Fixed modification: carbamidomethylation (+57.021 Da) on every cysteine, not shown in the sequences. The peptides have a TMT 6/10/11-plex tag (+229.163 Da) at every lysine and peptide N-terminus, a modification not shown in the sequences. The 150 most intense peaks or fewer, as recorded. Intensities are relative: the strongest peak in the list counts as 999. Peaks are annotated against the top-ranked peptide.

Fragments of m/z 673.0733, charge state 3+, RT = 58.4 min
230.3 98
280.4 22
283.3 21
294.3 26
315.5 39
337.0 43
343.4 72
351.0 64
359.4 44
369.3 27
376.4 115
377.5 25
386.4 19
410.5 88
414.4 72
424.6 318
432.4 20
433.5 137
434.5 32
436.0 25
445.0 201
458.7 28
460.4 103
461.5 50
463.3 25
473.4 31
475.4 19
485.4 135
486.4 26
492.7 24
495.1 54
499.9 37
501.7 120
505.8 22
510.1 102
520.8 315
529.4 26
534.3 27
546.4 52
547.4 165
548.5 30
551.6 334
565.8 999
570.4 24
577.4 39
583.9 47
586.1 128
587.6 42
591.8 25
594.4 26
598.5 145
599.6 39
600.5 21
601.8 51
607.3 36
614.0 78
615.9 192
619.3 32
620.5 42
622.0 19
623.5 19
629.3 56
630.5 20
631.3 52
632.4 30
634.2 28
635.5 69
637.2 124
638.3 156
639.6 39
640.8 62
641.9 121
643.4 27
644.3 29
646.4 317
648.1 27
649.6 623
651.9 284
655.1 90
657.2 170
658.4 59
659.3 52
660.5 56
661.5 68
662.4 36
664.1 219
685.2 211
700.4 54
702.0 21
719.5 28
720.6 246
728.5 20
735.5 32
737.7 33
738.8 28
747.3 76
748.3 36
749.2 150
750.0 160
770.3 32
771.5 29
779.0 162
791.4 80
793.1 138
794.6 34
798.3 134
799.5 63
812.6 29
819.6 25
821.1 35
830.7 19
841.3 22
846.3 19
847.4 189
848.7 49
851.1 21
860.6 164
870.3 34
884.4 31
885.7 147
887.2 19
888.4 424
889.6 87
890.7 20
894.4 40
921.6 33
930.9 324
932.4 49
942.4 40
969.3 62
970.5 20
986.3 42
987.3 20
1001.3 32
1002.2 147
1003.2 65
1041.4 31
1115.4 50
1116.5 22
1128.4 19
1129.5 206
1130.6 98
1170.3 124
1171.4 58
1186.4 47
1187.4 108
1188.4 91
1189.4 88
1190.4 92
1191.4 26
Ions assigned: y1 376.4 | y1 13C 377.5 | b3(2+) 424.6 | y2 433.5 | y2 13C 434.5 | y7(2+) 445.0 | b5(2+) 501.7 | b6(2+) 565.8 | y10(2+) 586.1 | b1 587.6 | b8(2+) or y4 649.6 | b9(2+) 685.2 | y5 720.6 | y6 791.4 | b11(2+) 793.1 | b3 847.4 | y7 888.4 | y7 13C 889.6
Match: KLFPGQPAAESGK (99%)
Mods: only the fixed ones; Chemical formula: C84[13C]12H156N19[15N]3O24; Mass error: +0.2 ppm; Intensity explained: 31%; Backbone bonds with an ion: 9 of 12; From protein: Tyrosine-protein phosphatase non-receptor type 13 (PTPN13, Q12923); Protein positions: 1535-1547; Species: Homo sapiens; Residues whose order the peaks leave open: L2-F3, P4-G5, E10-S11

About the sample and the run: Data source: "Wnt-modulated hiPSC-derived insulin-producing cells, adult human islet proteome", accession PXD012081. Species of origin: Homo sapiens. Experimental condition: run type: fraction series; material: hiPSC-derived pancreatic endocrine cells and adult pancreatic islets (mixed in TMT pool); extract: basic pH reversed-phase peptide fraction. Protease used: trypsin. Peptides were fragmented with CID and the spectra were recorded on Orbitrap Fusion. Expect fragment mass errors of up to 0.5 m/z.